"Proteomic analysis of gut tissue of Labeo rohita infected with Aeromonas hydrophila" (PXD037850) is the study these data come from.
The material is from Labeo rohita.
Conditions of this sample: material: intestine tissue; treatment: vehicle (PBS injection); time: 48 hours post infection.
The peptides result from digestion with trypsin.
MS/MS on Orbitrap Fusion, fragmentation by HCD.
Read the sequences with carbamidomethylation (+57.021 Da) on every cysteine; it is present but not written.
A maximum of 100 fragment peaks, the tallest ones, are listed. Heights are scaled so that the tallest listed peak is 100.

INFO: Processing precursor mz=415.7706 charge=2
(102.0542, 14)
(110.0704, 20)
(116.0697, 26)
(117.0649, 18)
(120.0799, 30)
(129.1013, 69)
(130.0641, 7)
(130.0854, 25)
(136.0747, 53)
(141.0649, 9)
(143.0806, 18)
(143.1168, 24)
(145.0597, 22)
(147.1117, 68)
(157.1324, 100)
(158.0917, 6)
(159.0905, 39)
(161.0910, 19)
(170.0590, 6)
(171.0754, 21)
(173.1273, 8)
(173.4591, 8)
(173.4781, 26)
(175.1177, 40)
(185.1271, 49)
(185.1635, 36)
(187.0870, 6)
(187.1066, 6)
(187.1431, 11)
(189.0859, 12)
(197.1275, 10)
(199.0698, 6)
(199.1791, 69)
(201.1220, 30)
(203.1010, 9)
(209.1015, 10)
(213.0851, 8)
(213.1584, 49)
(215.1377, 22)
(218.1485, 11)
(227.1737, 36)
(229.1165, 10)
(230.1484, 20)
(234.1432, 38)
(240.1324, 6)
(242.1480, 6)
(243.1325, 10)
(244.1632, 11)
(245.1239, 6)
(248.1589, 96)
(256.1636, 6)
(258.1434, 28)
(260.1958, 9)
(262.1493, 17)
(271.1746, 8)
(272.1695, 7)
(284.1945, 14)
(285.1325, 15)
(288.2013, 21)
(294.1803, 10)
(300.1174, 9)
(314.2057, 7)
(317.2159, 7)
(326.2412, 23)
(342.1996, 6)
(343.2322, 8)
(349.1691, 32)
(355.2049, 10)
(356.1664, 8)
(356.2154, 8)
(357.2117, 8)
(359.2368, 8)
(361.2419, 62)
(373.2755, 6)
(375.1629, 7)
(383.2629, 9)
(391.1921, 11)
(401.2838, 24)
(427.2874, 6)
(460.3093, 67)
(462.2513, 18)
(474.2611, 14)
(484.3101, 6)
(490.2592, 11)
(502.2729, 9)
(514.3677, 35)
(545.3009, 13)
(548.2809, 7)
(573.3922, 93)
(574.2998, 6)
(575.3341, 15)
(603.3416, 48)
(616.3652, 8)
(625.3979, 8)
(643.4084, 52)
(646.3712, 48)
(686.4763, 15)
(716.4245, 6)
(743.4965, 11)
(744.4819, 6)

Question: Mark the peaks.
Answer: 117.0649 (a2); 129.1013 (y1-18); 130.0854 (y1-17); 145.0597 (b2); 147.1117 (y1); 230.1484 (a3); 240.1324 (b3-18); 248.1589 (y2); 258.1434 (b3); 284.1945 (internal GII); 314.2057 (internal VIT); 326.2412 (internal IIV); 343.2322 (y3-18); 361.2419 (y3); 383.2629 (internal GIIV); 427.2874 (internal IVIT); 460.3093 (y4); 573.3922 (y5); 686.4763 (y6); 743.4965 (y7)

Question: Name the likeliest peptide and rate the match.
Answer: SGIIVITK
Confidence: 99%
Apparently also in the isolation window: ALALIDSK [z=2] - 185.1271 (b2); 234.1432 (y2); 256.1636 (b3); 349.1691 (y3); 462.2513 (y4); 575.3341 (y5); 646.3712 (y6)